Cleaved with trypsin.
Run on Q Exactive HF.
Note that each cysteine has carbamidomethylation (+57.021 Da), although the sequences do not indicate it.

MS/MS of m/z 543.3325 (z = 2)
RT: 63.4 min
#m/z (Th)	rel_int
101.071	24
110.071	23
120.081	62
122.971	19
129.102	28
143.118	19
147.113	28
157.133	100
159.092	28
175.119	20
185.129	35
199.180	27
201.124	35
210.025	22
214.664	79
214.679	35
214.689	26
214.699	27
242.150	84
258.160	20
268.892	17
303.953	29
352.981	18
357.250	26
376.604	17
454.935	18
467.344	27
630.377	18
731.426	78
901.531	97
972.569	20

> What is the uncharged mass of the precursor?
It comes to 1084.650 Da, via (m/z − 1.00728) × 2.

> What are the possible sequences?
LAGLTVSSPLK 99%

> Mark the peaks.
129.102: y_1-H2O, 147.113: y_1, 157.133: a_2, 185.129: b_2, 201.124: TV internal, 242.150: b_3, 357.250: y_3, 630.377: y_6, 731.426: y_7, 901.531: y_9, 972.569: y_10

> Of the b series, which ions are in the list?
b2 and b3.

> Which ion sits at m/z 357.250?
At m/z 357.250: y_3, corresponding to the last 3 residues (PLK), charge 1+.